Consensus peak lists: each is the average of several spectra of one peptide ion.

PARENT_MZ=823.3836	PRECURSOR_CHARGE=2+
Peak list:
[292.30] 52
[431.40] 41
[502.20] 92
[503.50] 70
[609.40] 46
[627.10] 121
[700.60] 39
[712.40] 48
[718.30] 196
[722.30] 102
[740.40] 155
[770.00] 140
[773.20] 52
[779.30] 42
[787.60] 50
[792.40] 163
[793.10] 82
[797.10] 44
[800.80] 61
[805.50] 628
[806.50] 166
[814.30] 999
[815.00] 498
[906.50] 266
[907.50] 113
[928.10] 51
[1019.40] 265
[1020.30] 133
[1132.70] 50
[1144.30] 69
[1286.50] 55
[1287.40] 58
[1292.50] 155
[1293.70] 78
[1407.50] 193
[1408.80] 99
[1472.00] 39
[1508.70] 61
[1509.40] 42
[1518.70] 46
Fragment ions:
431.40  y4
502.20  y5
609.40  b5-H2O
627.10  b5
712.40  a6
718.30  y7
722.30  b6-H2O
740.40  b6
805.50  y8
806.50  y8 M+1
814.30  prec-H2O^2+
906.50  y9
907.50  y9 M+1
1019.40  y10
1020.30  y10 M+1
1132.70  y11
1144.30  b10
1286.50  b12
1292.50  y12
1293.70  y12 M+1
1407.50  y13
1508.70  y14
Top candidate: HTDC[Carbamidomethyl]IITSSEAAANR (almost certain)
Modified residues: carbamidomethylation on C4; Elemental formula: C65H108N22O26S; Calculated monoisotopic mass: 1644.7526 Da; Matched intensity: 71%; Protein: Probable gamma-glutamyl phosphate reductase (pro1, Q9UT44); Location: 347-361; Protein's organism: Schizosaccharomyces pombe

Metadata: The sample material stems from Schizosaccharomyces pombe. Fragment ions were generated by CID. Fragments were measured at unit resolution, so match them within 0.5 m/z.